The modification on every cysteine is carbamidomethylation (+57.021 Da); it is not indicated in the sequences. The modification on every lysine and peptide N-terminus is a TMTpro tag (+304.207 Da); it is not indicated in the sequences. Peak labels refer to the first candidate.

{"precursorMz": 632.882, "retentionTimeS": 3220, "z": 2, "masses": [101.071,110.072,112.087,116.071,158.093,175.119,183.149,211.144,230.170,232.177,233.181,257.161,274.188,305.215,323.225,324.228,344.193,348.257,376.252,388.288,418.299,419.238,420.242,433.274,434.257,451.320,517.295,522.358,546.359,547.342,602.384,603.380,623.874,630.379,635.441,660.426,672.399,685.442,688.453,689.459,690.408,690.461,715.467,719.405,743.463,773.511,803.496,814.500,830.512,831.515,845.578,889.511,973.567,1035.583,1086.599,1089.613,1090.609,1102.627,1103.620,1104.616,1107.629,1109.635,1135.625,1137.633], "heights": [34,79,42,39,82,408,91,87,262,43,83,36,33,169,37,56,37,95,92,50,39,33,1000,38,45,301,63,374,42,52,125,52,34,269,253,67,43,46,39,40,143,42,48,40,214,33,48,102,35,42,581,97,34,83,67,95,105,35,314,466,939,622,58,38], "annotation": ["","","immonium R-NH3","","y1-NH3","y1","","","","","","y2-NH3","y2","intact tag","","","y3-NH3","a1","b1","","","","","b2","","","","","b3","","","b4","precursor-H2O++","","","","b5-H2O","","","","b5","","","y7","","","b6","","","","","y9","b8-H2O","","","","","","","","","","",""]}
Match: AGLGSITSVR
Conf.: 90%
Modified residues: only the fixed ones; Explained intensity: 17%; Protein: Lysine-specific demethylase 3A (KDM3A, Q9Y4C1); Position in protein: 123-132; Taxon: Homo sapiens; Measured neutral mass: 1263.749 Da; Stretches of unproven order: T7-S8

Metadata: Experimental condition: organism: Homo sapiens; influenza A virus; strain: A549; material: cells; fraction: F14. The digesting enzyme was trypsin. How were the ions fragmented? By HCD.